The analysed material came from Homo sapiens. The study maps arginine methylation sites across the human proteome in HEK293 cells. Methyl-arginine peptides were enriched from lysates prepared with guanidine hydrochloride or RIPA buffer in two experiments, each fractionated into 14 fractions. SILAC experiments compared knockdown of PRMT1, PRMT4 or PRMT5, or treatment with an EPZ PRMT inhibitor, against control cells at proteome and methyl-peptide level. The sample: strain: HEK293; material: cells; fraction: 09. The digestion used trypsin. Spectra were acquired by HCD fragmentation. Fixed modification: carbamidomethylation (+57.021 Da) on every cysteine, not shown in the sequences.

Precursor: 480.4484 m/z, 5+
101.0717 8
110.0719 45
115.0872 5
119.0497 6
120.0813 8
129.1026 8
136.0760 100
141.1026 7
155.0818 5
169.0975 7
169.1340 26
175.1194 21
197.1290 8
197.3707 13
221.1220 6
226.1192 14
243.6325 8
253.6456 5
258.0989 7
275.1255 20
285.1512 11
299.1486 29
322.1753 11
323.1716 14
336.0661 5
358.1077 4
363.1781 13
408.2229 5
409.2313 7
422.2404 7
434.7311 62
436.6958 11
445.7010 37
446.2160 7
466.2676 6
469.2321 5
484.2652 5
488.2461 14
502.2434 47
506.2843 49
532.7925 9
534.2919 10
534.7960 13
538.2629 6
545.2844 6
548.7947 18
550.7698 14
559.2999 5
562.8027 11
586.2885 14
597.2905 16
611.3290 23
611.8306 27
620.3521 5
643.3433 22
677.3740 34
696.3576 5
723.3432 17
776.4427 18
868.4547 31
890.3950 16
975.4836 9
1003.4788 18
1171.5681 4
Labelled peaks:
- y1 +R, 175.1194
- y3 +PH, 409.2313
- y4 +P, 506.2843
- y4 2+, 253.6456
- y5 +H, 643.3433
- y5 2+, 322.1753
- y7 +PQ, 868.4547
- y7 2+, 434.7311
- y8 2+ +V, 484.2652
- y9 2+ +P, 532.7925
- b7, 890.3950
- b7 2+, 445.7010
- b8 +L, 1003.4788
- b8 2+, 502.2434
- b9 2+ +P, 550.7698
- b10 +A, 1171.5681
- b10 2+, 586.2885
- b7-H2O 2+, 436.6958
- a8, 975.4836
- int. PA-CO, 141.1026
- int. PA, 169.0975
- int. PV-CO, 169.1340
- int. PV, 197.1290
- int. PQ, 226.1192
- int. PQH, 363.1781
- int. PVPQ, 422.2404
- int. HPPH, 469.2321
- int. PVPQH, 559.2999
- Q immonium, 101.0717
- H immonium, 110.0719
- Y immonium, 136.0760
Best match: YRHSMTNLPAYPVPQHPPHR
ID confidence: 99%
Runners-up: none in contention
PTMs: none | Chemical formula: C108H160N34O27S | Theoretical neutral mass: 2397.1913 Da | Precursor error: +6.0 ppm | Share of listed intensity explained: 62% | Protein: Probable E3 ubiquitin-protein ligase DTX2 (DTX2, Q86UW9) | Protein positions: 214-233 | Protein's organism: Homo sapiens | Neutral mass: 2397.206 Da